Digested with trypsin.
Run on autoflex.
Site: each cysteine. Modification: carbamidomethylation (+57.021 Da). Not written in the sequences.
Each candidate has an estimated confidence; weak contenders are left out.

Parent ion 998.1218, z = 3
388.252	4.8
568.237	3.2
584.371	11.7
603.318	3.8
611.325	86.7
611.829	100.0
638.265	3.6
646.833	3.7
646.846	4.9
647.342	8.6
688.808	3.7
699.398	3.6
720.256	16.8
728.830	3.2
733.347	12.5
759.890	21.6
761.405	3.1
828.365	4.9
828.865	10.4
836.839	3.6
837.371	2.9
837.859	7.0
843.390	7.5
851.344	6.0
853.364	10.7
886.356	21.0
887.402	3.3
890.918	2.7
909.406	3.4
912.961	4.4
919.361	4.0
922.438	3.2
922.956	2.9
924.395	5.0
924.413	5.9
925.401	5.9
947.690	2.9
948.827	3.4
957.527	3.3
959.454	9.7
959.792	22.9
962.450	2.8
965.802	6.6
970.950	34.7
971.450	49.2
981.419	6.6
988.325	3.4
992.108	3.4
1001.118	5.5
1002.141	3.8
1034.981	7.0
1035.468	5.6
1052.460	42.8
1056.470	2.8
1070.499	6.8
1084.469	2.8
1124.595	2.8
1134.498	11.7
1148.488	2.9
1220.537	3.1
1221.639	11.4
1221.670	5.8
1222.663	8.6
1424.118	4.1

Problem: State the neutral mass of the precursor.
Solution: Subtract 1.00728 from the m/z and multiply the result by 3: 2991.344 Da.

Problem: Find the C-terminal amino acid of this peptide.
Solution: Residue: lysine (K).

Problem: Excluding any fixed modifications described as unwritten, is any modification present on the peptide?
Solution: Yes. The peptide carries the following: phosphorylation on S15.

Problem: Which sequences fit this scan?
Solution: SHVEDGDIAGAPASS(+79.97)PEAPPAEQDPVQLK 0.90 or SHVEDGDIAGAPAS(+79.97)SPEAPPAEQDPVQLK 0.05
Same sequence; the site is what is uncertain.

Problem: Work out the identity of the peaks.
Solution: 611.83 = y11 2+ isotope, 611.33 = y11 2+, 971.45 = y18 2+ isotope, 1052.46 = b11, 970.95 = y18 2+, 759.89 = y14 2+, 886.36 = b18 2+, 584.37 = y5, 1221.64 = y11, 853.36 = b8, 843.39 = y15 2+, 1034.98 = y20 2+, 1070.50 = y21 2+, 981.42 = b10, 924.41 = b9, 646.85 = y12 2+, 388.25 = y3, 688.81 = b15-H3PO4 2+, 699.40 = y6, 992.11 = precursor-H2O 3+, 922.44 = y17 2+, 568.24 = b5, 1220.54 = b13, 837.37 = b18-H3PO4 2+, 1124.60 = y10, 962.45 = y18-NH3 2+

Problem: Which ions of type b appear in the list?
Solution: b5, b8, b9, b10, b11, b13 and b18.

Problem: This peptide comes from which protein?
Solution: Ribosome-binding protein 1 (RRBP1, Q9P2E9), residues 1263 to 1291.

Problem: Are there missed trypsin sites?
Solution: No, none.